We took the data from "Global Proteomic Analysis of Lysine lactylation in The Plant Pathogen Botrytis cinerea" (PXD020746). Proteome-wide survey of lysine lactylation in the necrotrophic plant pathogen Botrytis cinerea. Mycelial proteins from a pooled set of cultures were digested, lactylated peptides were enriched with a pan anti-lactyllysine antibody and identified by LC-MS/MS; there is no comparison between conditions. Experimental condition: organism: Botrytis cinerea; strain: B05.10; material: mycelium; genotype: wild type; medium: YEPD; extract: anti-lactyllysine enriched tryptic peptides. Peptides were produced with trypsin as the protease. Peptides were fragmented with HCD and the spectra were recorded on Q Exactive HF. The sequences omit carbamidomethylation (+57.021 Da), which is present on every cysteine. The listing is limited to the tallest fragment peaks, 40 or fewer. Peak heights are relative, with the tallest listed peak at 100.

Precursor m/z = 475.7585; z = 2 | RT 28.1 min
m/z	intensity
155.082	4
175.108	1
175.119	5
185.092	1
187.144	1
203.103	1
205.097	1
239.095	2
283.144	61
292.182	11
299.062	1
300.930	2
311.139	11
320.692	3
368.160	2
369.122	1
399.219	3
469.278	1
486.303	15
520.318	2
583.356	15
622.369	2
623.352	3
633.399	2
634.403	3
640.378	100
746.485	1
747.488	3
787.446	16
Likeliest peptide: YFGPPK[hydroxyisobutyryl]R
P(correct): 90%
PTMs: hydroxyisobutyrylation on K6; Elemental formula: C46H67N11O11; Calculated mass: 949.5022 Da; Matched intensity: 90%; Backbone bonds with an ion: 5 of 6; Order taken from the database: P5-K6
Peak labels: {"175.119": "y1", "486.303": "y3", "583.356": "y4", "292.182": "y4++", "640.378": "y5", "320.692": "y5++", "787.446": "y6", "311.139": "b2", "368.160": "b3", "469.278": "y3-NH3", "623.352": "y5-NH3", "283.144": "a2", "155.082": "internal GP", "205.097": "internal FG"}